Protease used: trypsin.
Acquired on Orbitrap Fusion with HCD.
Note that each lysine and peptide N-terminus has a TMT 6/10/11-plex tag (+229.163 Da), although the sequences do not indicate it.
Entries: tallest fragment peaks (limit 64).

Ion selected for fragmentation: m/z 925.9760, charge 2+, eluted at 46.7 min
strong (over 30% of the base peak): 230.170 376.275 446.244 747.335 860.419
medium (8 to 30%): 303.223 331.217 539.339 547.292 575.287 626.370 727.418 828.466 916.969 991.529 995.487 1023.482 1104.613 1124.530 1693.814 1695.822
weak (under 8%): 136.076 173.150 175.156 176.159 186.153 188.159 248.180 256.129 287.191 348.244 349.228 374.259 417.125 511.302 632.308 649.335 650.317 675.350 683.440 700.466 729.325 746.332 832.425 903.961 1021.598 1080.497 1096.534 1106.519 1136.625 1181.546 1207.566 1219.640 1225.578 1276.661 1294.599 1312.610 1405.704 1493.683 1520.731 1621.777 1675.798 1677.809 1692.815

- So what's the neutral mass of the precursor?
  Applying (m/z − 1.00728) × 2 yields 1849.937 Da.

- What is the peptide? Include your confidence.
  TDEGDLYTTSYK
Match confidence: high

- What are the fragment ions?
  136.076 is Y immonium, 230.170 is cleaved tag, 303.223 is a1, 331.217 is b1, 376.275 is y1, 417.125 is int. DEGD, 446.244 is b2, 539.339 is y2, 547.292 is a3, 575.287 is b3, 626.370 is y3, 632.308 is b4, 727.418 is y4, 729.325 is b5-H2O, 747.335 is b5, 828.466 is y5, 832.425 is a6, 860.419 is b6, 916.969 is precursor-H2O²⁺, 991.529 is y6, 995.487 is a7, 1023.482 is b7, 1096.534 is a8, 1104.613 is y7, 1106.519 is b8-H2O, 1124.530 is b8, 1207.566 is b9-H2O, 1219.640 is y8, 1225.578 is b9, 1276.661 is y9, 1294.599 is b10-H2O, 1312.610 is b10, 1405.704 is y10, 1520.731 is y11